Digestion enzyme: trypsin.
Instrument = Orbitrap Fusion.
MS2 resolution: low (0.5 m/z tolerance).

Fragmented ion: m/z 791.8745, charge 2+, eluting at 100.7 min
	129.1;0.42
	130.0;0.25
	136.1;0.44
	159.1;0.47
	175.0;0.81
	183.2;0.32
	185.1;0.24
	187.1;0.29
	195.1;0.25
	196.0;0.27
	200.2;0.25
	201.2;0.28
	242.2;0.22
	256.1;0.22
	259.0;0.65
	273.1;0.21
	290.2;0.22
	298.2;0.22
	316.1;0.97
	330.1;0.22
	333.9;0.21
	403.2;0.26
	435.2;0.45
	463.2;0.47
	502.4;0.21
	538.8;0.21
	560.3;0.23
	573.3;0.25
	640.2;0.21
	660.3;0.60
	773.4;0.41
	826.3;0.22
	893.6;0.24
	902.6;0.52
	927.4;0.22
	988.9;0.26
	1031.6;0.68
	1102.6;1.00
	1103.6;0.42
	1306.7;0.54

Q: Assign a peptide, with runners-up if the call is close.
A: EM[Oxidation]GFAEELSAVLDR, firm

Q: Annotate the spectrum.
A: 175.0 = y1 | 259.0 = b2-H2O | 273.1 = y2-NH3 | 290.2 = y2 | 316.1 = b3-H2O | 403.2 = y3 | 463.2 = b4-H2O | 502.4 = y4 | 573.3 = y5 | 660.3 = y6 | 773.4 = y7 | 902.6 = y8 | 1031.6 = y9 | 1102.6 = y10 | 1103.6 = y10 M+1 | 1306.7 = y12

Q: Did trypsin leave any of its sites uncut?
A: Missed cleavages: none.

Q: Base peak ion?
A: Identity of m/z 1102.6: y10 - the last 10 residues (AEELSAVLDR), charge 1+.

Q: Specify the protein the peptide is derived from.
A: tRNA adenosine deaminase (MSMEI_6162, I7GFN1), residues 152 to 165.